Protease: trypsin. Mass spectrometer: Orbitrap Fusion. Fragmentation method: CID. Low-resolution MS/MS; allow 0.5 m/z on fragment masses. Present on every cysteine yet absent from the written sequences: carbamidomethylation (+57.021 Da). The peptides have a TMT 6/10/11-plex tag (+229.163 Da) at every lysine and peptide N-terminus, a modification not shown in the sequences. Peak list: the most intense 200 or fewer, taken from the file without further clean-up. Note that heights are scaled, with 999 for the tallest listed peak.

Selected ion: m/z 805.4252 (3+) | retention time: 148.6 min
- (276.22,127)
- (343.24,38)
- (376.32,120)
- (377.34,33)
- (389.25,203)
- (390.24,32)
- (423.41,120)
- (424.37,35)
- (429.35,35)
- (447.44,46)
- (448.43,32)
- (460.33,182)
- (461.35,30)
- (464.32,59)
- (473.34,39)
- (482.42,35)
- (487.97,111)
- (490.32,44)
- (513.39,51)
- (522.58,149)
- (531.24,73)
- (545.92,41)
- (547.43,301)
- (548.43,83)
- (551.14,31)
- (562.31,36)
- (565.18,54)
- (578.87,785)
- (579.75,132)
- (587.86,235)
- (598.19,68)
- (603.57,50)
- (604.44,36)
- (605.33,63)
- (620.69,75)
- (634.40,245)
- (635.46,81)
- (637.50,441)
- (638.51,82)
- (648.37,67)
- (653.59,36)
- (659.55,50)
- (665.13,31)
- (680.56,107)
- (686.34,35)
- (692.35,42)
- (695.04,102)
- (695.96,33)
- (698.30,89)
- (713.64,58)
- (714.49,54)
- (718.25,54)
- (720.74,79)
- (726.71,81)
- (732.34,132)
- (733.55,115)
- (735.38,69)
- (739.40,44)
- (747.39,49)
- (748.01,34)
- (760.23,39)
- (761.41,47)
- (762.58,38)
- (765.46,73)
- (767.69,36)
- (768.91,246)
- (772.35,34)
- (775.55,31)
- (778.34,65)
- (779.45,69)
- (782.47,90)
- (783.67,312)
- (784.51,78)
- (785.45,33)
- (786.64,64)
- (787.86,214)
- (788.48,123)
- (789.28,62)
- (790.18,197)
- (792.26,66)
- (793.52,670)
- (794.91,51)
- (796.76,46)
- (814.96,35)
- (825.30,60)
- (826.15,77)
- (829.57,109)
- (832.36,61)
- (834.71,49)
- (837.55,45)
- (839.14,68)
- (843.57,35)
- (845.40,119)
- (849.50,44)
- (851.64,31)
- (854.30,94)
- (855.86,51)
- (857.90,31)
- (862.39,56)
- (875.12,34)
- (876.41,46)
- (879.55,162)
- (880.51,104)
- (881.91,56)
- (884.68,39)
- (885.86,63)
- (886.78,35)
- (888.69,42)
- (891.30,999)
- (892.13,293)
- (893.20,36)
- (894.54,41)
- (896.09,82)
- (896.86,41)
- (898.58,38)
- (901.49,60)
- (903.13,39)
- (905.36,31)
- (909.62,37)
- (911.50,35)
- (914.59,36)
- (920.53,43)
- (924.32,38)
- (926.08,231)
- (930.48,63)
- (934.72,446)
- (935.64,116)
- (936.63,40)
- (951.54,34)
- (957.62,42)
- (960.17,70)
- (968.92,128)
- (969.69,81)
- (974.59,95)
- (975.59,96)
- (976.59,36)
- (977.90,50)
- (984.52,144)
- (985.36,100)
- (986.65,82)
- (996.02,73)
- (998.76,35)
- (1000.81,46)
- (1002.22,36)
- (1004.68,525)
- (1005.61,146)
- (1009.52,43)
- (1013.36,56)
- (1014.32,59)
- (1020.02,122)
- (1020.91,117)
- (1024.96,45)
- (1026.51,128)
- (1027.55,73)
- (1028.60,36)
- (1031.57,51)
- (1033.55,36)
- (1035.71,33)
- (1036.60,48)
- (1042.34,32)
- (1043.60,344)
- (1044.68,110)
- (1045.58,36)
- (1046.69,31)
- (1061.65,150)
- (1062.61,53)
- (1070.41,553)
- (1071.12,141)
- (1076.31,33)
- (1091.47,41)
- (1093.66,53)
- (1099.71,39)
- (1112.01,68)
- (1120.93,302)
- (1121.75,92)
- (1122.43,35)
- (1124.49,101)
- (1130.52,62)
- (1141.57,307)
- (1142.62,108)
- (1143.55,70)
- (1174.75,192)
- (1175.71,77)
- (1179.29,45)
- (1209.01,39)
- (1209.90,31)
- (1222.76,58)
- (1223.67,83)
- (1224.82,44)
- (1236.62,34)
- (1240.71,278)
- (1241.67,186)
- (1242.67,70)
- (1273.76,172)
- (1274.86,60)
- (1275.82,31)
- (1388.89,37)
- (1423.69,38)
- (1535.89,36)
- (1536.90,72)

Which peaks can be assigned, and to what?
| m/z | ion |
|---|---|
| 276.22 | y_2 |
| 389.25 | y_3 |
| 460.33 | y_4 |
| 547.43 | y_5 |
| 634.40 | y_6 |
| 765.46 | y_7 |
| 879.55 | y_8 |
| 1026.51 | y_9 |
| 1141.57 | y_10 |
| 1240.71 | y_11 |
| 343.24 | b_1 |
| 490.32 | b_2 |
| 732.34 | b_4 |
| 845.40 | b_5 |
| 974.59 | b_6 |
| 487.97 | b_6++ |
| 1061.65 | b_7 |
| 1174.75 | b_8 |
| 1273.76 | b_9 |
| 637.50 | b_9++ |
| 1388.89 | b_10 |
| 695.04 | b_10++ |
| 1535.89 | b_11 |
| 891.30 | b_13++ |
| 934.72 | b_14++ |
| 1070.41 | b_17++ |
| 1120.93 | b_18++ |
| 1043.60 | b_7-H2O |
| 1004.68 | b_16-H2O++ |
| 390.24 | y_3 iso1 |
| 461.35 | y_4 iso1 |
| 548.43 | y_5 iso1 |
| 635.46 | y_6 iso1 |
| 880.51 | y_8 iso1 |
| 1044.68 | b_7-H2O iso1 |
| 1062.61 | b_7 iso1 |
| 1142.62 | y_10 iso1 |
| 1175.71 | b_8 iso1 |
| 1241.67 | y_11 iso1 |
| 1274.86 | b_9 iso1 |

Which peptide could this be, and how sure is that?
  IFNQLESIVDFNMSSALTR, 99%

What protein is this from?
Zinc finger FYVE domain-containing protein 16 (ZFYVE16, Q7Z3T8), residues 232 to 250.

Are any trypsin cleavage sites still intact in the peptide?
Zero missed sites.

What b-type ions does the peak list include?
b1, b2, b4, b5, b6, b7, b8, b9, b10, b11, b13, b14, b17 and b18.

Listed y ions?
y2, y3, y4, y5, y6, y7, y8, y9, y10 and y11.